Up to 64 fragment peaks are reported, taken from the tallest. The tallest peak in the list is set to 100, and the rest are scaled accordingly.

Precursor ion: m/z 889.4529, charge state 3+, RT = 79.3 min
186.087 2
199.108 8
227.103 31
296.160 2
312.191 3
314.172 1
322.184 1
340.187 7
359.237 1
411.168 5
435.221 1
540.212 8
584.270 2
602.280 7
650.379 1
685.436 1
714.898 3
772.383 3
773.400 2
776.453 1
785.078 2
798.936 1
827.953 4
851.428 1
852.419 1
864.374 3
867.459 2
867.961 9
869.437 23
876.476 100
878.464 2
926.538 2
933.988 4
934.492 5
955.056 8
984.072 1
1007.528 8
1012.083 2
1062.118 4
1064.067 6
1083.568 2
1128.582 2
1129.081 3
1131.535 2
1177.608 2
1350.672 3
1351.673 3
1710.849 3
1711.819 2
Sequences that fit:
1) C[+39.9949]GLPEIFDPPEELERKVWELAR - less likely, 35%
2) anything else - more likely than not, 65%
Precursor neutral mass: 2665.337 Da
Assignments:
m/z 199.108: PE-CO internal
m/z 227.103: PE internal
m/z 296.160: ELA-H2O internal
m/z 314.172: ELA internal
m/z 340.187: LPE internal
m/z 359.237: y3+
m/z 411.168: b4+
m/z 540.212: b5+
m/z 602.280: PEIFD internal
m/z 650.379: y10++
m/z 714.898: y11++
m/z 785.078: y19+++
m/z 827.953: y13++
m/z 867.459: y14-H2O++
m/z 867.961: y14-NH3++
m/z 876.476: y14++
m/z 933.988: y15++
m/z 934.492: y15++ 13C
m/z 1007.528: y16++
m/z 1064.067: y17++
m/z 1128.582: y18++
m/z 1129.081: y18++ 13C

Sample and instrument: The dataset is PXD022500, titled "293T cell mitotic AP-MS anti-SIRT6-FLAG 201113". The sample is from Homo sapiens. Conditions of this sample: strain: HEK293T; material: cells; treatment: paclitaxel (mitotic arrest); time: mitosis; medium: DMEM with 10% fetal bovine serum; extract: anti-FLAG immunoprecipitation, in-gel digest. Digestion enzyme: trypsin. The peptide ions were fragmented by HCD; the mass spectrometer was Q Exactive HF.